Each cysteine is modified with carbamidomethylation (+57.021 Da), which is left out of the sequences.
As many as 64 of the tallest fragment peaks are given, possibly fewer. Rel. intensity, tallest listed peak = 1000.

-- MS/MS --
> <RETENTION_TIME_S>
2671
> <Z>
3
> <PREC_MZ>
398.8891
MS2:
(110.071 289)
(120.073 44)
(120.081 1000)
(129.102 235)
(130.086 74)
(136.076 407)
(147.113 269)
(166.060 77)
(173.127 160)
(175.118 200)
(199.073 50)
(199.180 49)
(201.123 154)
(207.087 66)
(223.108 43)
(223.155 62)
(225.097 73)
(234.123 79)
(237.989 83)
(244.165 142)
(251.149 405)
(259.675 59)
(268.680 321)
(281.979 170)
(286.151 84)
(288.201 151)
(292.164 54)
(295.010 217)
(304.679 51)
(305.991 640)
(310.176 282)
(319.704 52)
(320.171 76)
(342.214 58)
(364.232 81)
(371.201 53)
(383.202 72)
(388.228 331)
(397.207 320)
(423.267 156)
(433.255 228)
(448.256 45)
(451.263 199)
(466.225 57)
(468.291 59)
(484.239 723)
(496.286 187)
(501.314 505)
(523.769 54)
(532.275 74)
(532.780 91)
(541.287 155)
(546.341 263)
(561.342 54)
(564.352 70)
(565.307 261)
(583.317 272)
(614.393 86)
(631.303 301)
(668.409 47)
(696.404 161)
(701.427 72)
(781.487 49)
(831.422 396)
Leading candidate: ILHSIFSSYK, probability 0.95
Molecular formula: C57H87N13O15 | Monoisotopic mass: 1193.6445 Da | Mass error: +0.8 ppm | Explained intensity: 56% | Cleavages seen: 8 of 9 | Species: Homo sapiens | Measured neutral mass: 1193.645 Da
Ions assigned: 110.071 is imm(H), 120.081 is imm(F), 129.102 is y1-H2O, 130.086 is y1-NH3, 136.076 is imm(Y), 147.113 is y1, 173.127 is internal SI-CO, 199.180 is a2, 201.123 is internal SI, 207.087 is internal HS-H2O, 223.155 is internal LH-CO, 225.097 is internal HS, 251.149 is internal LH, 292.164 is y2-H2O, 310.176 is y2, 364.232 is b3, 397.207 is y3, 433.255 is b4-H2O, 451.263 is b4, 466.225 is y4-H2O, 484.239 is y4, 532.275 is y9-H2O^2, 532.780 is y9-H2O^2 M+1, 541.287 is y9^2, 546.341 is b5-H2O, 564.352 is b5, 631.303 is y5, 831.422 is y7

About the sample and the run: This one is from Homo sapiens. Fragmentation type: HCD.